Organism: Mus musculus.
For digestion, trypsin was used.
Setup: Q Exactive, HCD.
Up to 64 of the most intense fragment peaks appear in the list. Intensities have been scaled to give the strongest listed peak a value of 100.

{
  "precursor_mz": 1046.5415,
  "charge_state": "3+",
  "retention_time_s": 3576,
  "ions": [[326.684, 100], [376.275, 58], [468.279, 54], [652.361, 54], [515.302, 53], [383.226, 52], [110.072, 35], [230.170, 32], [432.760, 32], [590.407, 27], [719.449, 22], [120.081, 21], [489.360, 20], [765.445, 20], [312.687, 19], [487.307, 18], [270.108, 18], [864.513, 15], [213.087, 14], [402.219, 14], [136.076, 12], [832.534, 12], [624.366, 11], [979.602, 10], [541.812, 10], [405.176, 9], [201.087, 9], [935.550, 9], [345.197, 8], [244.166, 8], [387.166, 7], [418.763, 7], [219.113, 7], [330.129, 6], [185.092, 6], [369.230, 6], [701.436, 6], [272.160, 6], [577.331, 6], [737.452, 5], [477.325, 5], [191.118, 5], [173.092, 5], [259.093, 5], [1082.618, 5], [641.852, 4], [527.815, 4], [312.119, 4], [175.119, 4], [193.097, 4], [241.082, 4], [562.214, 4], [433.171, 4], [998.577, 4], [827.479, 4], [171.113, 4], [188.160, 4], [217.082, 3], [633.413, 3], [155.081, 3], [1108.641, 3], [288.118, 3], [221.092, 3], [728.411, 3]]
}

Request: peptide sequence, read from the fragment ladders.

Precursor record: m/z 1046.5415 | charge 3+ | neutral mass 3136.603 Da.

Start at 19.018 (water plus a proton) and follow the y series from the C-terminus:
y1 376.275: +357.257 = K(+229.16)
y2 489.360: +113.085 = L/I
y3 590.407: +101.047 = T
y4 719.449: +129.042 = E
y5 832.534: +113.085 = L/I
y6 979.602: +147.068 = F
y7 1108.641: +129.039 = E
From the final y ion to the full peptide (MH+): 2028.97 = residues not identified by this step

Stepping through the b ions from the N-terminus, beginning from a proton (1.007):
b1 345.197: +344.190 = D with the terminal +229.16
b2 402.219: +57.022 = G
b3 515.302: +113.083 = L/I
b4 652.361: +137.059 = H
b5 765.445: +113.084 = L/I
b6 864.513: +99.068 = V
b7 935.550: +71.037 = A
b8 1082.618: +147.068 = F

Across the two ladders, b 1082.618 to the complement of y 1108.641: 947.36 = residues not identified by this step

That gives (+229.16)-DGLHLVAF[947.36]EFLETLK(+229.16); these steps do not settle the rest. Each L may be isoleucine.

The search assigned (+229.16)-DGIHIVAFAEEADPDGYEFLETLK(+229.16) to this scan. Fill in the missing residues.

Gap 947.36 -> AEEADPDGY (947.351)
The peptide's calculated mass is 3136.601 Da.

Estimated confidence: firm, 99%
Matched peaks: imm(H) 110.072, imm(F) 120.081, imm(Y) 136.076, int. GI 171.113, int. AE-CO 173.092, int. DP-CO 185.092, int. AF-CO 191.118, int. GY-CO 193.097, int. AE 201.087, int. DP 213.087, int. AF 219.113, int. GY 221.092, tag ion 230.170, int. EE-H2O 241.082, int. EE 259.093, int. PDG 270.108, int. AEE-H2O 312.119, b4 2+ 326.684, int. AEE 330.129, b1 345.197, y1 376.275, b5 2+ 383.226, b2 402.219, b6 2+ 432.760, int. PDGY 433.171, b7 2+ 468.279, a3 487.307, y2 489.360, b3 515.302, b8 2+ 541.812, int. PDGYE 562.214, b9 2+ 577.331, y3 590.407, a4 624.366, b10 2+ 641.852, b4 652.361, y4-H2O 701.436, y4 719.449, a5 737.452, b5 765.445, y5 832.534, b6 864.513, b7 935.550, y6 979.602, b8 1082.618, y7 1108.641